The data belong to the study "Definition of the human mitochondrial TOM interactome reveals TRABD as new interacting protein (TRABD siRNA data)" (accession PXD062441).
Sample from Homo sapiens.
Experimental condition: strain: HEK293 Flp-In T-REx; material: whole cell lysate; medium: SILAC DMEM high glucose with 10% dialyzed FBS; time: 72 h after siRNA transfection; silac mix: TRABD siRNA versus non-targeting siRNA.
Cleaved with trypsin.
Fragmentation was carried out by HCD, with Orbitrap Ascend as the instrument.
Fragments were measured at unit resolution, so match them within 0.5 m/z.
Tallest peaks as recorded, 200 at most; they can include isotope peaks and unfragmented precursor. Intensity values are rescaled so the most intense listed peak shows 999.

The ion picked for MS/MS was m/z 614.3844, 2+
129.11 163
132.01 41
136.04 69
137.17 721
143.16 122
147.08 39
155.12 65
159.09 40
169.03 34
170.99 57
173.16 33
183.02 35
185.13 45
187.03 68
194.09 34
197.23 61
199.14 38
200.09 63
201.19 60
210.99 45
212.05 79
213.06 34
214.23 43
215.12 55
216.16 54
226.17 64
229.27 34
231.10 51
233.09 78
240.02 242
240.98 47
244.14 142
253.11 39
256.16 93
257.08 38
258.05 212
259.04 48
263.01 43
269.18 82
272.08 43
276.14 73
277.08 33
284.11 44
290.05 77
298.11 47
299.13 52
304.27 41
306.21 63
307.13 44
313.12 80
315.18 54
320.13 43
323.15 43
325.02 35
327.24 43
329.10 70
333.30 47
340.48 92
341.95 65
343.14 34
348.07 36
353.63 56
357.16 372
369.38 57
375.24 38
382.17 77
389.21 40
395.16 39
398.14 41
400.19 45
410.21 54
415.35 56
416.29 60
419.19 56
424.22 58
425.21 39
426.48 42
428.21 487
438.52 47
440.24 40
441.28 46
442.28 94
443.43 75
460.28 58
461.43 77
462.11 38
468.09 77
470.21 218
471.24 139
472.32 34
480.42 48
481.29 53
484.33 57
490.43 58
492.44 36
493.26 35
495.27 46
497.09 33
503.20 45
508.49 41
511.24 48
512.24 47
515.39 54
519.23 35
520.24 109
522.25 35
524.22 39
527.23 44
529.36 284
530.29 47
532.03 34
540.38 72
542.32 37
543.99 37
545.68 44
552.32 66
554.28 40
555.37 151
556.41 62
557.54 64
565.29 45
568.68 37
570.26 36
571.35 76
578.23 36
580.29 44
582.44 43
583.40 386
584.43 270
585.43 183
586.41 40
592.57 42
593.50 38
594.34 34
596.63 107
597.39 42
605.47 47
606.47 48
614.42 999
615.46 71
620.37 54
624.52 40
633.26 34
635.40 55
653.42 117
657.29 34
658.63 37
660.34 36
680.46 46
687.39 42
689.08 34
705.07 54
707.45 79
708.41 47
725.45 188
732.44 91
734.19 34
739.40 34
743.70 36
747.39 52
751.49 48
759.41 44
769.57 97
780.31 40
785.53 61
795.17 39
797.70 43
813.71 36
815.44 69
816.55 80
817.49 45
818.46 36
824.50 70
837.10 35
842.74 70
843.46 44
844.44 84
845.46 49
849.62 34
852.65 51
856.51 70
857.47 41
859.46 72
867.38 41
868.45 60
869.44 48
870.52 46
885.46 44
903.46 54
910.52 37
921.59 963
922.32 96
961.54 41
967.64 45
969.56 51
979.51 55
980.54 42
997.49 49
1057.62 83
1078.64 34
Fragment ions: y1 (155.12); y2 (212.05); y3 (269.18); y4 (382.17); y5 (511.24); y7 (725.45); y9 (921.59); y9(2+) (461.43); y10 (1057.62); y10(2+) (529.36); y1-H2O (137.17); y7-H2O (707.45); b3-NH3 (290.05); a2 (143.16)
Leading candidate: GIK[+8.0142]PVTLELGGK[+8.0142]
Reliability: 0.99
Intensity explained: 19%
Protein's organism: Homo sapiens
Neutral mass: 1226.754 Da
Order not shown by the fragments: G1-I2, P4-V5, T6-L7